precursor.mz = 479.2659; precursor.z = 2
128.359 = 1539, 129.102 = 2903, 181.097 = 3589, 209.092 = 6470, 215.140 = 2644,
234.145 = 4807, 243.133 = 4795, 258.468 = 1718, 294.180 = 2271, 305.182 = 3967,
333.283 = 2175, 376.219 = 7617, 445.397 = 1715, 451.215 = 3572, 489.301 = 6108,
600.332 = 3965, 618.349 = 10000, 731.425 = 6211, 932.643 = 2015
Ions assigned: {"y2": 234.145, "y3": 305.182, "y4": 376.219, "y5": 489.301, "y6": 618.349, "y7": 731.425, "y1-H2O": 129.102, "y6-H2O": 600.332, "b2-H2O": 209.092, "b4-H2O": 451.215, "int(IE-CO)": 215.140, "int(IE)": 243.133}
Ranked matches: {"EPIEIAASK": "very high"}
Mods: none; Elemental formula: C42H72N10O15; Cleavages seen: 6 of 8; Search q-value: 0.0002; Source protein: HU family DNA-binding protein (CPZ25_009200, A0A4P9C9X5); Protein's organism: Eubacterium maltosivorans; Precursor neutral mass: 956.517 Da; Stretches of unproven order: E1-P2, S8-K9

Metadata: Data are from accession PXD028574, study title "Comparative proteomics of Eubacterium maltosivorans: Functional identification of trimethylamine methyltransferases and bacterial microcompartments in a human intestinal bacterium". The biological material was derived from Eubacterium maltosivorans. Recorded for this sample: material: cells; medium: basal medium with 2.5 g/L peptone and 2.5 g/L yeast extract; time: late exponential phase. Protease used: trypsin. For these measurements the instrument was Orbitrap Exploris 480 and fragmentation was done by HCD.